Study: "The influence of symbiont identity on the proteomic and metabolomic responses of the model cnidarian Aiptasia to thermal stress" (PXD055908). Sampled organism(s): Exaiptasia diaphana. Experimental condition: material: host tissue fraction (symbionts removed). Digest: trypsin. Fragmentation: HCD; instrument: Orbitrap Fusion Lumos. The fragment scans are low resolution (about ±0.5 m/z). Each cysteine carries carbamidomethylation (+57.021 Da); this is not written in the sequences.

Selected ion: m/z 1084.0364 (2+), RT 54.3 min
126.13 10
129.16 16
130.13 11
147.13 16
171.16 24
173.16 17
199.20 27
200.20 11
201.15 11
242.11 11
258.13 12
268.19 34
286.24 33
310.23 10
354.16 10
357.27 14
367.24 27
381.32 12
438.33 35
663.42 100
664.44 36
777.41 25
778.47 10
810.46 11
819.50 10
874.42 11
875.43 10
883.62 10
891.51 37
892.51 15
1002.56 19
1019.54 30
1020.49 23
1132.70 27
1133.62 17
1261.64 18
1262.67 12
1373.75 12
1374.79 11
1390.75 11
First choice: VVSIGSSFEELQNNPQAGYK, probability 99%
Formula: C95H147N25O33; Monoisotopic mass: 2166.0593 Da; Share of listed intensity explained: 82%; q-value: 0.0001; From protein: Alanine--tRNA ligase (A0A913XWS2); Residues: 693-712; Species: Exaiptasia diaphana; Measured neutral mass: 2166.058 Da; Residues the ladder does not order: I4-E9, P15-A17
Fragment assignments:
129.16: y1-18
147.13: y1
171.16: a2
199.20: b2
258.13: a3
268.19: b3-18
286.24: b3
310.23: y2
367.24: y3
381.32: b4-18
438.33: y4 or b5-18
663.42: y6
664.44: y6 13C
777.41: y7 or b8
874.42: y8-17
891.51: y8
892.51: y8 13C
1002.56: y9-17
1019.54: y9
1020.49: y9 13C
1132.70: y10
1133.62: y10 13C
1261.64: y11
1262.67: y11 13C
1373.75: b13-17
1374.79: b13-17 13C
1390.75: y12 or b13